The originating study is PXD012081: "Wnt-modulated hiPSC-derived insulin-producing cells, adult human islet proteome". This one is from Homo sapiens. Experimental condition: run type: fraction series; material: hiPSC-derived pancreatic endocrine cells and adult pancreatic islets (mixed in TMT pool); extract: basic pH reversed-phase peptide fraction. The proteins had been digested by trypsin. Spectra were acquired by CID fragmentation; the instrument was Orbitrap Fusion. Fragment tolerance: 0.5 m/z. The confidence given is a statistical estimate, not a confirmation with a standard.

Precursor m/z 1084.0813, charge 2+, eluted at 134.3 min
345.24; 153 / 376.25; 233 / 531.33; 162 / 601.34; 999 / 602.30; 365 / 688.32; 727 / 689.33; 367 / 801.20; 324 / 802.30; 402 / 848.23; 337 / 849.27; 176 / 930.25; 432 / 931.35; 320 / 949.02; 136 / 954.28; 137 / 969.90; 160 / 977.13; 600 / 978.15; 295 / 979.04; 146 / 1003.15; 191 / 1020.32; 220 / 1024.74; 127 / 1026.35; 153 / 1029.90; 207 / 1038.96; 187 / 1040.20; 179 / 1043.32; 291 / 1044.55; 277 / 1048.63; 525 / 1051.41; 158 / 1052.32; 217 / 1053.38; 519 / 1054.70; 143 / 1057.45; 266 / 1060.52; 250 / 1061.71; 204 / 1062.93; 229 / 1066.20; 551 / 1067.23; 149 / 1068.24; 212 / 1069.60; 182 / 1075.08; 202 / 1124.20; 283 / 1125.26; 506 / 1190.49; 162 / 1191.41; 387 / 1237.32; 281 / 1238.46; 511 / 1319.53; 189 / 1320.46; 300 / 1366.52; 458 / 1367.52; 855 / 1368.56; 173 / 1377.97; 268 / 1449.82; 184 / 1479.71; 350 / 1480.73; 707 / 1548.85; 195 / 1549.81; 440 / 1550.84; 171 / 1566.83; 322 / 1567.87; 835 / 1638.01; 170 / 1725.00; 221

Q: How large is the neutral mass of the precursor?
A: 2166.148 Da, where the mass equals 2 times (m/z − 1.00728).

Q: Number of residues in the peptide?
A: 15 residues.

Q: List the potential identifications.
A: (tmt)-DVSSTEEFLELSPQK(tmt)
Chance of being right: 0.99

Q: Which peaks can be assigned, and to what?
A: b1+ (345.24), y1+ (376.25), b3+ (531.33), y3+ (601.34), y3+ isotope (602.30), y4+ (688.32), y4+ isotope (689.33), y5+ (801.20), b6+ (848.23), b6+ isotope (849.27), y6+ (930.25), y6+ isotope (931.35), b7+ (977.13), b7+ isotope (978.15), y7+ (1043.32), p-H2O++ (1075.08), b8+ (1124.20), y8+ (1190.49), b9+ (1237.32), y9+ (1319.53), b10+ (1366.52), b11+ (1479.71), y11+ (1549.81), y11+ isotope (1550.84), b12+ (1566.83)

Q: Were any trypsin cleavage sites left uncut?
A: No, none.

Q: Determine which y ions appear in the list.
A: y1, y3, y4, y5, y6, y7, y8, y9 and y11.